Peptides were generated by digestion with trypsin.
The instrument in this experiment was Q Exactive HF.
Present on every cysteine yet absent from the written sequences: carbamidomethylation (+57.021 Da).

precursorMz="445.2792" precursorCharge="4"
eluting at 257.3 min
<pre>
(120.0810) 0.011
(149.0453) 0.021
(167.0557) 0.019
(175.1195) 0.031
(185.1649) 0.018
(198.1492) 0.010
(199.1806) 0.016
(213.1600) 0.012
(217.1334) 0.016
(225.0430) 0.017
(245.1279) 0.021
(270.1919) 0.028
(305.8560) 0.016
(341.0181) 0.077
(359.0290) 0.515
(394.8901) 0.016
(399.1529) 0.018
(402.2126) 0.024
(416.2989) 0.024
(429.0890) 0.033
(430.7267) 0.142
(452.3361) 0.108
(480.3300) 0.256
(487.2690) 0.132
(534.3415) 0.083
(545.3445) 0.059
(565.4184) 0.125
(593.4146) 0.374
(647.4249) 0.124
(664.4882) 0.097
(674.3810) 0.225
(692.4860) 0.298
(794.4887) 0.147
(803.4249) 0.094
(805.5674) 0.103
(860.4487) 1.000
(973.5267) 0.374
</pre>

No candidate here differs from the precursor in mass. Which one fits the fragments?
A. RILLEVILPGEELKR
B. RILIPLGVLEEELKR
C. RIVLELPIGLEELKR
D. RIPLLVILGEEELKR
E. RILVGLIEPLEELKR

D
Matches (b and y ions) = 5 for A, 8 for B, 5 for C, 15 for D and 5 for E.

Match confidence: secure
Peak labels: 175.1195 [y1], 185.1649 [int(LV-CO)], 213.1600 [int(LV)], 270.1919 [b2], 402.2126 [y6^2], 416.2989 [y3], 430.7267 [y7^2], 452.3361 [a4], 480.3300 [b4], 487.2690 [y8^2], 545.3445 [y4], 565.4184 [a5], 593.4146 [b5], 664.4882 [a6], 674.3810 [y5], 692.4860 [b6], 803.4249 [y6], 805.5674 [b7], 860.4487 [y7], 973.5267 [y8]